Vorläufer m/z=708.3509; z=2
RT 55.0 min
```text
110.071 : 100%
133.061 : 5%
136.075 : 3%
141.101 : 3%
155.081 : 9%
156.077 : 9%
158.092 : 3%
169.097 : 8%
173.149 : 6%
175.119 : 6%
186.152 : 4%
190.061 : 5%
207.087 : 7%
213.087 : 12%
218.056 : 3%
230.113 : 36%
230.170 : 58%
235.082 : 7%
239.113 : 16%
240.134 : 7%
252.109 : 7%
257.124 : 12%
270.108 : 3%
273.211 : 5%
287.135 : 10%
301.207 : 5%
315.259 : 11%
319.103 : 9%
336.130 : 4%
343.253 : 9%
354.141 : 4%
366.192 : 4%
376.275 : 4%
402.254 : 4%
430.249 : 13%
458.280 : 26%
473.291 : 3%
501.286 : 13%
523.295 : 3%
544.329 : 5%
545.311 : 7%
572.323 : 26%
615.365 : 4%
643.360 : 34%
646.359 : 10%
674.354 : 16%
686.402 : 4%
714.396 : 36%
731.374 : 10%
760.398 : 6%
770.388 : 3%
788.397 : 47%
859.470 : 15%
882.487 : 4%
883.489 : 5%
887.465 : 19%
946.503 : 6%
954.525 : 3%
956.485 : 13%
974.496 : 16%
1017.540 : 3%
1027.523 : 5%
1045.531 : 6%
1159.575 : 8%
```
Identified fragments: [(257.12, "y2"), (343.25, "b1"), (458.28, "b2"), (545.31, "b3"), (674.35, "b4"), (731.37, "b5"), (788.40, "b6"), (887.47, "b7"), (974.50, "b8"), (1045.53, "b9"), (1159.58, "b10"), (239.11, "y2-H2O"), (354.14, "y3-NH3"), (770.39, "b6-H2O"), (956.49, "b8-H2O"), (1027.52, "b9-H2O"), (315.26, "a1"), (646.36, "a4"), (760.40, "a6"), (859.47, "a7"), (946.50, "a8"), (1017.54, "a9"), (252.11, "int. NH"), (110.07, "imm. H"), (230.17, "intact tag")]
Interpretation: (tmt)-IDSEGGVSANHT
Estimated confidence: 99%
PTMs: a TMT 6/10/11-plex tag on the N-terminus; Calculated monoisotopic mass: 1414.6891 Da; Mass error: -1.3 ppm; Share of listed intensity explained: 56%; Cleavages seen: 10 of 11; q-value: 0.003; Protein: Peroxisomal multifunctional enzyme type 2 (HSD17B4, P51659); Taxon: Homo sapiens; Neutral mass: 1414.687 Da; Stretches of unproven order: H11-T12

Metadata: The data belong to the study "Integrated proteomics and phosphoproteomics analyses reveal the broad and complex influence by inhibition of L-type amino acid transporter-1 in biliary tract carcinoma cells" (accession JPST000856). The biological source of the sample is Homo sapiens. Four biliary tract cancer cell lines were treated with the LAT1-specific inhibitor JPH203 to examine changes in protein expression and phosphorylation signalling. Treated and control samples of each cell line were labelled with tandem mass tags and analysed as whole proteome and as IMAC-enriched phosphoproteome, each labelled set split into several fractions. Sample conditions: strain: KKU-055; material: biliary tract cancer cells; extract: whole proteome. Proteins were subjected to digestion with trypsin. The experiment used Q Exactive as its mass spectrometer.